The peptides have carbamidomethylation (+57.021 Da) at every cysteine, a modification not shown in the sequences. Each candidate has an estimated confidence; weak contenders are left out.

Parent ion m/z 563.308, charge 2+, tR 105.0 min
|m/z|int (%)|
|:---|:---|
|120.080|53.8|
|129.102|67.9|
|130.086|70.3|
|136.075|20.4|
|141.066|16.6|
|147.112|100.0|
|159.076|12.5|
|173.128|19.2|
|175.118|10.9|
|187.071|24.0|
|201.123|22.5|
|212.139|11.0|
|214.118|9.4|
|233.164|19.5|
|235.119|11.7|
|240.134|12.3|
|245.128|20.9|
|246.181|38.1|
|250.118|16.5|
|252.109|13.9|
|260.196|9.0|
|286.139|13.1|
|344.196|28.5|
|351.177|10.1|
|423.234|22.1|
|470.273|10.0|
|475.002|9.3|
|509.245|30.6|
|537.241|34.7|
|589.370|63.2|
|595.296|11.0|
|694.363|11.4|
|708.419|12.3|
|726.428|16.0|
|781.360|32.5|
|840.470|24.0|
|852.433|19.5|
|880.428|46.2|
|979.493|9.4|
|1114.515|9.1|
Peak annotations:
- y1 +K, 147.11
- y2 +V, 246.18
- y5 +PFV, 589.37
- y6 +H, 726.43
- y7 +N, 840.47
- y8(2+) +V, 470.27
- b2 +AD, 187.07
- b3 +V, 286.14
- b5 +NH, 537.24
- b7 +PF, 781.36
- b8 +V, 880.43
- b9 +V, 979.49
- y1-18, 129.10
- y1-17, 130.09
- a2, 159.08
- a5, 509.25
- a8, 852.43
- int VN, 214.12
- int HP, 235.12
- int PF, 245.13
- int NH, 252.11
- int PFV, 344.20
- int VNH, 351.18
- immonium F, 120.08
Candidate: ADVNHPFVVK - 0.99
Molecular formula: C52H80N14O14
Monoisotopic mass: 1124.5978 Da
Intensity explained: 77%
Protein match: Ribosomal protein S6 kinase alpha-1 (RPS6KA1, Q15418)
Species: Homo sapiens
Neutral mass: 1124.601 Da
Cleavage: one end was not made by the enzyme
Order not fixed by the main ion series: A1-D2, P6-F7

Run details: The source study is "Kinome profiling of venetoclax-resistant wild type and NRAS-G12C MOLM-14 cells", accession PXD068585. Taxonomy: Homo sapiens. Recorded for this sample: strain: MOLM-14; material: cells; genotype: NRAS G12C; extract: multiplexed kinase inhibitor bead enrichment. Peptides were generated by digestion with trypsin. Mass spectrometer Q Exactive HF, fragmentation HCD.